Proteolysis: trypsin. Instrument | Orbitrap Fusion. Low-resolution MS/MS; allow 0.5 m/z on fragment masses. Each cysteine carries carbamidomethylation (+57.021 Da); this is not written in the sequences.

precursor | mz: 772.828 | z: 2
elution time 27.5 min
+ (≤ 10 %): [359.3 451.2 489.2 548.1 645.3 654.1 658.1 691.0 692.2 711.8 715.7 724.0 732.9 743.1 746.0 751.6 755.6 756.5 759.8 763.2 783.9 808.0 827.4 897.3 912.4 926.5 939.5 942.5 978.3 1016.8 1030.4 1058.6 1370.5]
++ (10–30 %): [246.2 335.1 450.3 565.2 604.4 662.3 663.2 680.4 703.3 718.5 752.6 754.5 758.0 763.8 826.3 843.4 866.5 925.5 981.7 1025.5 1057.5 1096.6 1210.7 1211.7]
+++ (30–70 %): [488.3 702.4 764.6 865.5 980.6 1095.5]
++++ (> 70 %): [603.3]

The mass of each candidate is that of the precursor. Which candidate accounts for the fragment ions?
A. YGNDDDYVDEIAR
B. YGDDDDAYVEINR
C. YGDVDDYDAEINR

A, YGNDDDYVDEIAR. Matched b and y ion counts: 20 for A, 6 for B and 4 for C.

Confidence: 99%
Interpreted peaks: 603.3: y5, 702.4: y6, 980.6: y8, 865.5: y7, 1095.5: y9, 488.3: y4, 1096.6: y9 isotope, 663.2: b6-NH3, 1210.7: y10, 604.4: y5 isotope, 565.2: b5, 450.3: b4, 866.5: y7 isotope, 1211.7: y10 isotope, 763.8: p-H2O^2+, 981.7: y8 isotope, 662.3: b6-H2O, 826.3: b7-NH3, 680.4: b6, 1057.5: b9, 703.3: y6 isotope, 335.1: b3, 843.4: b7, 246.2: y2, 359.3: y3, 489.2: y4 isotope, 827.4: b7-NH3 isotope, 1370.5: b12, 548.1: b5-NH3, 942.5: b8, 451.2: b4 isotope, 1058.6: b9 isotope